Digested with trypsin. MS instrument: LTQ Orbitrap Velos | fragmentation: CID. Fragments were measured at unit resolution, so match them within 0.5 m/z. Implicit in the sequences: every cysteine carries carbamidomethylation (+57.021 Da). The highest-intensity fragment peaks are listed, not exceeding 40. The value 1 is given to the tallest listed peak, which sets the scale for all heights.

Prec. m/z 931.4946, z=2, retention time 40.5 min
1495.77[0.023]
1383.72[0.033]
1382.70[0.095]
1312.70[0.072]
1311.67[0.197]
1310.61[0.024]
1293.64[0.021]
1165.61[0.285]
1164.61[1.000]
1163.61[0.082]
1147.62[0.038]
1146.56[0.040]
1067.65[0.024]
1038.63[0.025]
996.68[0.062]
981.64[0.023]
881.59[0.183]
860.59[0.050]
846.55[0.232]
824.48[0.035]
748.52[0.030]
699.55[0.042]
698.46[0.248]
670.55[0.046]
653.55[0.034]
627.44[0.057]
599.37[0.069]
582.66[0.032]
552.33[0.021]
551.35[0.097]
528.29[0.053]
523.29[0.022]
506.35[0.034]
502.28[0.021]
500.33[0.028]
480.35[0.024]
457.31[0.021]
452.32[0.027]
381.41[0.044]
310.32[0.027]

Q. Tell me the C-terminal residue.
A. Arginine [R].

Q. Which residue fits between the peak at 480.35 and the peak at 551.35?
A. The step is 71.00; alanine (A) has residue mass 71.04 and matches it.

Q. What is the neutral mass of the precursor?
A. Applying (m/z − 1.00728) × 2 yields 1860.975 Da.

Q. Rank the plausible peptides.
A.
1) VAPVLAFPADGPNNTVGGR(+10)	0.99

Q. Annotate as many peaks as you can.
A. a5 = 452.32 | b5 = 480.35 | b6 = 551.35 | b6 isotope = 552.33 | a7 = 670.55 | b7 = 698.46 | b7 isotope = 699.55 | y15^2 = 748.52 | y8 = 824.48 | y17^2 = 846.55 | y9 = 881.59 | b10 = 981.64 | b11 = 1038.63 | y11 = 1067.65 | y12-H2O = 1146.56 | y12 = 1164.61 | y12 isotope = 1165.61 | y13-H2O = 1293.64 | y13 = 1311.67 | y13 isotope = 1312.70 | y14 = 1382.70 | y14 isotope = 1383.72 | y15 = 1495.77

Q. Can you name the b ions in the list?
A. b5, b6, b7, b10 and b11.

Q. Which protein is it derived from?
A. Uncharacterized protein YHR097C (YHR097C, P38809), residues 165 to 183.